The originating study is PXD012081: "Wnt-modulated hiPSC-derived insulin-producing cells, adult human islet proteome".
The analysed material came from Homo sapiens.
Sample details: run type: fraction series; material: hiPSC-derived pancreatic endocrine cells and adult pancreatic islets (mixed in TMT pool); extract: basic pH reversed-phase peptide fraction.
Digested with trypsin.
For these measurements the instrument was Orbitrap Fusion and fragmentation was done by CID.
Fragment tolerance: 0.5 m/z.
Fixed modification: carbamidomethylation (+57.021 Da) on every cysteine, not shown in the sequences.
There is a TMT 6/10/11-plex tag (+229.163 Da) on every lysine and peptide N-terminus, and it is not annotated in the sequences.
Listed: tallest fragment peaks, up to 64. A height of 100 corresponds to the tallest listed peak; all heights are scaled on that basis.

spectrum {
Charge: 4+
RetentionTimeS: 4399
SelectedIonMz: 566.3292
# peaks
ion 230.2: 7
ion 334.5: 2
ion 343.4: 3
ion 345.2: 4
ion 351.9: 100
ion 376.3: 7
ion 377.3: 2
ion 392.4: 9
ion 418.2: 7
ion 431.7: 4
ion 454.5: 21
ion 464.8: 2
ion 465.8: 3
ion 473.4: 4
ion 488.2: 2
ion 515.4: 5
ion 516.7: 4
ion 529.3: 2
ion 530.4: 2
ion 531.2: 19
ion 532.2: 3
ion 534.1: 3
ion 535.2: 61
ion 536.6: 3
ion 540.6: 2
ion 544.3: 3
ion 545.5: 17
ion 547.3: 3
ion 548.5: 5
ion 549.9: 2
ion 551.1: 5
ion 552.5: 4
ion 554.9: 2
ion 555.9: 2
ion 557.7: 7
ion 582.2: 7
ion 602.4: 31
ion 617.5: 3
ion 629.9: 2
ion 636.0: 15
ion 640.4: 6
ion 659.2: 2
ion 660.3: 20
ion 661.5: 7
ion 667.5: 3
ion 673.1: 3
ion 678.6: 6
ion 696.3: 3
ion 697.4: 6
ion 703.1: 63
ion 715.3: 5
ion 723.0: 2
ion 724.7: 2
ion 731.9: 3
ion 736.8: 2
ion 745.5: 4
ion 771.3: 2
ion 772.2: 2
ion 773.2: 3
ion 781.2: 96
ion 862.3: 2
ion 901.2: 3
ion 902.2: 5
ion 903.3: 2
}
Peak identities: 376.3 = y1 +K, 351.9 = y4++ +GIR, 454.5 = y8+++, 535.2 = y10+++ +IE, 602.4 = y12+++ +SD, 345.2 = b1 +D, 660.3 = b4 +ISD, 781.2 = b10++, 377.3 = y1 iso1, 661.5 = b4 iso1
ID: DISDIEGEKDGIRK (0.99)
Mass error: +1.8 ppm; Explained intensity: 54%; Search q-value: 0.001; Protein: Hexokinase-2 (HK2, P52789); Species: Homo sapiens; Observed mass: 2261.288 Da; Stretches of unproven order: S3-D4, I5-E6, G7-D10, G11-R13